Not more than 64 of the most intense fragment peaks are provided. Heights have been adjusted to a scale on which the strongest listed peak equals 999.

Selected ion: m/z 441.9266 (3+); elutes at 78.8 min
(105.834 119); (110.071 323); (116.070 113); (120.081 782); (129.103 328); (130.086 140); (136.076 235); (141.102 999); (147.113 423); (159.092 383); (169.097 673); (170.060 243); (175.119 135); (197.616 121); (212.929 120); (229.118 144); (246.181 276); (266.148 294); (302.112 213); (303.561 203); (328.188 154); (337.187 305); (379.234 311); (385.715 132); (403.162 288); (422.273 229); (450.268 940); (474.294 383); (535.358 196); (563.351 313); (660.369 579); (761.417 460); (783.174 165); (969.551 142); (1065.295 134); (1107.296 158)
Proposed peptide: APPALLTWDIVK - 99%
Mods: none
Precursor mass error: -1.4 ppm
Bonds covered: 9 of 11
From protein: Solute carrier family 13 member 2 (SLC13A2, A0AAA9TIC9)
Protein's organism: Bos taurus
Measured neutral mass: 1322.758 Da
Order not fixed by the main ion series: A1-P2, D9-I10
Labelled peaks: {"a2+": 141.102, "b5+": 450.268, "b2+": 169.097, "y5+": 660.369, "y6+": 761.417, "y1+": 147.113, "imm(W)": 159.092, "y4+": 474.294, "y1-H2O+": 129.103, "b6+": 563.351, "int. PPAL": 379.234, "b4+": 337.187, "b3+": 266.148, "int. TWD": 403.162, "y2+": 246.181, "a5+": 422.273, "int. WD": 302.112, "a6+": 535.358, "int. DIV": 328.188, "int. DI": 229.118, "y1-NH3+": 130.086}

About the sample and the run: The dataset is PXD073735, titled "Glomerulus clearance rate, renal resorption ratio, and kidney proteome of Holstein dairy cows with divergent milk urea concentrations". Source organism: Bos taurus. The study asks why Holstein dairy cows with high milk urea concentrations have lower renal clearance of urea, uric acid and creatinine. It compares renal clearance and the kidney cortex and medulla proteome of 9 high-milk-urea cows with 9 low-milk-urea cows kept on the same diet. Sample details: strain: German Holstein; material: kidney cortex and medulla; medium: total mixed ration, 15% crude protein. Digestion protease: trypsin. The mass spectrometer used for acquisition was Q Exactive HF.